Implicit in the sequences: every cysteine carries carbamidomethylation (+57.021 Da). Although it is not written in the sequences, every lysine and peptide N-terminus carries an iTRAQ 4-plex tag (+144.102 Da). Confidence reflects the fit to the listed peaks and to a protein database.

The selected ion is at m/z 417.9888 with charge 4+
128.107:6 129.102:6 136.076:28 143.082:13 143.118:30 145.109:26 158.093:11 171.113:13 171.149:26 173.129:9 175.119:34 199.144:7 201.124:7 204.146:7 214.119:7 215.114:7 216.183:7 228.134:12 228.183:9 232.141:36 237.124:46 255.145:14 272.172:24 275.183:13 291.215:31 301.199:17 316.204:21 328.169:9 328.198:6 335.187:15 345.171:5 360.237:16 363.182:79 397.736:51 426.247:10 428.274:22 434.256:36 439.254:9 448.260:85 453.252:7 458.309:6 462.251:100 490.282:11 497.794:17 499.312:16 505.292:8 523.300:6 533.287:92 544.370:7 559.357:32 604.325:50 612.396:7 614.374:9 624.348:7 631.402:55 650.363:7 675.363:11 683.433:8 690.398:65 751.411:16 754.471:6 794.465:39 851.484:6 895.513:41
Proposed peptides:
- SMVAAAVTYSKPR, 0.99
Formula: C68[13C]6H125N19[15N]2O20S
Error: -0.7 ppm
Matched intensity: 71%
Backbone bonds with an ion: 12 of 12
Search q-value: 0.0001
Taxon: Mus musculus
Measured neutral mass: 1667.926 Da
Cleavage: one end was not made by the enzyme
Order taken from the database: none
Peak annotations: 136.08: imm. Y | 143.08: int(AA) | 143.12: int(VA-CO) | 145.11: intact tag | 158.09: y1-NH3 | 171.11: int(VA) | 173.13: int(VT-CO) | 175.12: y1 | 201.12: int(VT) | 204.15: a1 | 214.12: int(AAA) | 232.14: b1 | 255.15: y2-NH3 | 272.17: y2 | 316.20: y4++ | 335.19: a2 | 345.17: b2-H2O | 360.24: int(SK) | 363.18: b2 | 397.74: y5++ | 434.26: a3 | 439.25: y6-H2O++ | 448.26: y6++ | 462.25: b3 | 497.79: y7++ | 505.29: a4 | 523.30: int(YSK) | 533.29: b4 | 544.37: y3 | 604.33: b5 | 614.37: y4-NH3 | 624.35: int(TYSK) | 631.40: y4 | 675.36: b6 | 794.47: y5 | 895.51: y6

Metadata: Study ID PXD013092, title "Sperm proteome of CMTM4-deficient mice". The sample was sourced from Mus musculus. Experimental condition: material: sperm; itraq mix: Cmtm4 knockout and wild type. Peptides were generated by digestion with trypsin. These spectra were measured on Q Exactive.